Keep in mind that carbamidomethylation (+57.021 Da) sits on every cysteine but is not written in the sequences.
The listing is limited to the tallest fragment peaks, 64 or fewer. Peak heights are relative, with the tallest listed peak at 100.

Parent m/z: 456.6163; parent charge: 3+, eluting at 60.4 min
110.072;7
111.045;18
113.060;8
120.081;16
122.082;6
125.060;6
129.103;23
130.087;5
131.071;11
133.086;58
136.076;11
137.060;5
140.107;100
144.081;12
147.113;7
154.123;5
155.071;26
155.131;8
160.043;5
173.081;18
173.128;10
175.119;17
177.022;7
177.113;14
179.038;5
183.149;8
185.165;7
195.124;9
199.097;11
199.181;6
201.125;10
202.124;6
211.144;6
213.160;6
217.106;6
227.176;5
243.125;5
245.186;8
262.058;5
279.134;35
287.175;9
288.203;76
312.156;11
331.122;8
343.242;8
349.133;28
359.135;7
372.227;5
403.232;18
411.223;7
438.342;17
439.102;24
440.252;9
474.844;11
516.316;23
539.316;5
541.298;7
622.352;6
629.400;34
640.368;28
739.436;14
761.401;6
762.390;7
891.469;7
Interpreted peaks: 175.119 y1 +R | 288.203 y2 +I | 403.232 y3 +D | 516.316 y4 +L | 629.400 y5 +L | 201.125 b2 +SL | 541.298 b5 +KPD | 640.368 b6 +V | 739.436 b7 +V | 622.352 b6-H2O | 173.128 a2 | 312.156 int PDV | 411.223 int PDVV | 440.252 int KPDV
Candidate peptides:
- SLKPDVVLLDIR, 0.99
Modifications: none; Elemental formula: C62H110N16O18; Precursor mass error: +6.3 ppm; Share of listed intensity explained: 29%; Backbone bonds with an ion: 8 of 11; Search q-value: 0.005; Specificity: one end was not made by the enzyme; Order taken from the database: S1-L2, K3-D5

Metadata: Proteins were proteolysed with trypsin. Acquired on Q Exactive with HCD.